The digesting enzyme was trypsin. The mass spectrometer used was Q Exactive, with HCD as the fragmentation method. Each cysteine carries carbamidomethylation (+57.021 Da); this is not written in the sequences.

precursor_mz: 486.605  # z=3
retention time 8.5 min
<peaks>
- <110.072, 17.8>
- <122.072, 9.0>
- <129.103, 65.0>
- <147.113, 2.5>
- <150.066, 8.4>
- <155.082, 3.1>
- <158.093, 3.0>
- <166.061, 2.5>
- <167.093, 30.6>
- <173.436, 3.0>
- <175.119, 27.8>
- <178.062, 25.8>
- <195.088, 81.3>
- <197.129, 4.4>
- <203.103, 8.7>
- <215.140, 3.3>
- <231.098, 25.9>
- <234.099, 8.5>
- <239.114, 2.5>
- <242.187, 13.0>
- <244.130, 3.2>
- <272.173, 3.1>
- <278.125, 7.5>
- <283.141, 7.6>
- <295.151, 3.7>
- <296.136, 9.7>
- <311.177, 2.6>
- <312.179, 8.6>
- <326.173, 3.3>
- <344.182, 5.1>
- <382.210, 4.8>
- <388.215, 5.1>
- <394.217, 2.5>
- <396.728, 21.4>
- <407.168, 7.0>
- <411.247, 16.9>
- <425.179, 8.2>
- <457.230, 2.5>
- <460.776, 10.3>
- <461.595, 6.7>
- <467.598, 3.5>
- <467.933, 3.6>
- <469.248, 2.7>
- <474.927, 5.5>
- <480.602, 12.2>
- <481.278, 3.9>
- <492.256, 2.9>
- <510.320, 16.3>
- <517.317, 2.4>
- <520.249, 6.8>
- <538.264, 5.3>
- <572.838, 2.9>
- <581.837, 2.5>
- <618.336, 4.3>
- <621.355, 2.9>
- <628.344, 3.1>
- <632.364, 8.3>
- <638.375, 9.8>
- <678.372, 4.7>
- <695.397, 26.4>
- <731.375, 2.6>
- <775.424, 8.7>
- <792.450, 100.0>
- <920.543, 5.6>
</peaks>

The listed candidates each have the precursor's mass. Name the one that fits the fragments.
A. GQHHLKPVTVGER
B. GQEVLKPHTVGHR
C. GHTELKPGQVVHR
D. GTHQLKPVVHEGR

Choose C, GHTELKPGQVVHR. Matched ions (b and y): 1 for A, 2 for B, 18 for C and 3 for D.

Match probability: 99%
Peak identities:
y_1 175.12
y_2 312.18
y_3 411.25
y_4 510.32
y_5 638.38
y_6 695.40
y_7 792.45
y_7 2+ 396.73
y_8 920.54
y_8 2+ 460.78
y_9 2+ 517.32
y_10 2+ 581.84
y_11 2+ 632.36
y_12 3+ 467.60
b_2 195.09
b_3 296.14
b_4 425.18
b_5 538.26
b_7 2+ 382.21
y_1-NH3 158.09
y_2-NH3 295.15
y_3-NH3 394.22
y_5-NH3 2+ 311.18
y_6-NH3 678.37
y_7-NH3 775.42
y_7-NH3 2+ 388.22
y_10-H2O 2+ 572.84
b_3-H2O 278.13
b_4-H2O 407.17
b_5-H2O 520.25
a_2 167.09
parent-H2O 3+ 480.60
int. PG 155.08
int. TE-CO 203.10
int. TE 231.10
int. HT 239.11
int. LK 242.19
int. PGQ 283.14
int. TEL-H2O 326.17
int. TEL 344.18
int. PGQVV 481.28
int. PGQVVH 618.34
Imm-H 110.07
y_12 3+ isotope 467.93